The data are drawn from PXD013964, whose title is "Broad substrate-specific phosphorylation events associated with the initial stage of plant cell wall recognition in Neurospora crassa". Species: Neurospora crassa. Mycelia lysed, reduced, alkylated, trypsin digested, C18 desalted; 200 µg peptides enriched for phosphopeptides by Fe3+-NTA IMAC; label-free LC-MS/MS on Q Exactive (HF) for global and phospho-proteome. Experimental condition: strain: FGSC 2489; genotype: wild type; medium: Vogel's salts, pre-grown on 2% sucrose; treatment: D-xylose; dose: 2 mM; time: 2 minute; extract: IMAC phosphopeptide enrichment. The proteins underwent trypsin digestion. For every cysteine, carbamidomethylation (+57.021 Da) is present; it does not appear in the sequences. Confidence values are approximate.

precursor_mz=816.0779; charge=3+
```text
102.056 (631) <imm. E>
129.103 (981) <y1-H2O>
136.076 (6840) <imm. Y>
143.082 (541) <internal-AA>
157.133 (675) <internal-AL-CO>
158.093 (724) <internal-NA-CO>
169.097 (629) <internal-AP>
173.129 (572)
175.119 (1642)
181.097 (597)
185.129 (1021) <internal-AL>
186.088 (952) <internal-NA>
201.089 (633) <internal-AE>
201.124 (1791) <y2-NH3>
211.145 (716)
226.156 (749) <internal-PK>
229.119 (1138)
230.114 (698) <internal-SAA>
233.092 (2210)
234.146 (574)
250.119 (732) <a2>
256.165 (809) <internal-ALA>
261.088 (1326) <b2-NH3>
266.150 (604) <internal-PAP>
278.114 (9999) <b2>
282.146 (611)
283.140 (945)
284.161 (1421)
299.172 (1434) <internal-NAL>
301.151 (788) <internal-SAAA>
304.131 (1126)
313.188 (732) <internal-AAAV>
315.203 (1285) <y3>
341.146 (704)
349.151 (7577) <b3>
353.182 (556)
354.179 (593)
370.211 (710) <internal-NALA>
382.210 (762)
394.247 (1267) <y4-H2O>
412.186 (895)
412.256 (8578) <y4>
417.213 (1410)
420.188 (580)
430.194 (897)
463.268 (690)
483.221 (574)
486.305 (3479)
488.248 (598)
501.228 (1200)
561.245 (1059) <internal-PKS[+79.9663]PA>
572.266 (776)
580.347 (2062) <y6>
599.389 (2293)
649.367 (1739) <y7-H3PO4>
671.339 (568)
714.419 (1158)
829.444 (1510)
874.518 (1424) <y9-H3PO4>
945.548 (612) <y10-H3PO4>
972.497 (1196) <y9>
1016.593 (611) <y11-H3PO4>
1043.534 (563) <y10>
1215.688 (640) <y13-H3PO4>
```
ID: YNALAAESAAAVAQAAPKS[+79.9663]PAPPAK at M+1
Reliability: good
Next best: none close
Mods: phosphorylation on S19 | Molecular formula: C105H170N29O36P | Calculated monoisotopic mass: 2444.2101 Da | Matched intensity: 67% | Bonds covered: 7 of 24 | Neutral mass: 2445.212 Da (M+1 peak) | Order not shown by the fragments: Y1-N2, L4-A15, P17-S19, P20-A21, P23-K25